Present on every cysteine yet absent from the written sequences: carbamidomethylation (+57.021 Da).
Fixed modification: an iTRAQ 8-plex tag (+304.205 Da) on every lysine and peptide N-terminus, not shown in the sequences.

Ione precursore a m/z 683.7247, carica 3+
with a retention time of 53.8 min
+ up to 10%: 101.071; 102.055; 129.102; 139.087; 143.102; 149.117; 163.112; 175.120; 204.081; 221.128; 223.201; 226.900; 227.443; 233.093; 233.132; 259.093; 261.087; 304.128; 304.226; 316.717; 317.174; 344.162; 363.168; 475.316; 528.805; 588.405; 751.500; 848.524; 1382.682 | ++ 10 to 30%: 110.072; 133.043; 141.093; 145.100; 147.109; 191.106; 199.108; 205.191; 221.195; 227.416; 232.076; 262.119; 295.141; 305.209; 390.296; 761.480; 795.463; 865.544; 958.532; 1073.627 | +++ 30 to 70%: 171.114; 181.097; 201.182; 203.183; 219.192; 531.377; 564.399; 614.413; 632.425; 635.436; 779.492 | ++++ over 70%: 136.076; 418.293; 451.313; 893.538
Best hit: ILTFNPTYCALK [firm]
Chemical formula: C81[13C]14H153N21[15N]2O24S; Calculated monoisotopic mass: 2048.1590 Da; Bond coverage: 10 of 11; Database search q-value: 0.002; Stretches of unproven order: P6-T7
Assignments: 133.043 imm(C(cam)), 136.076 imm(Y), 181.097 internal PT-H2O, 199.108 internal PT, 204.081 internal CA-CO, 232.076 internal CA, 262.119 internal FN, 305.209 whole tag, 390.296 a1+, 418.293 b1+, 451.313 y1+, 531.377 b2+, 564.399 y2+, 614.413 b3-H2O+, 632.425 b3+, 635.436 y3+, 751.500 a4+, 761.480 b4-H2O+, 779.492 b4+, 795.463 y4+, 865.544 a5+, 893.538 b5+, 958.532 y5+, 1073.627 b7-H2O+

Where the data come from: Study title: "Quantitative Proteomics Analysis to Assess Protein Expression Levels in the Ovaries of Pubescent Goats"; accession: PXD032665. The sample is from Capra hircus. Experimental condition: strain: Anhui white goat; material: ovary; itraq mix: prepubertal and pubertal ovaries. Digestion protease: trypsin. Run on Q Exactive HF.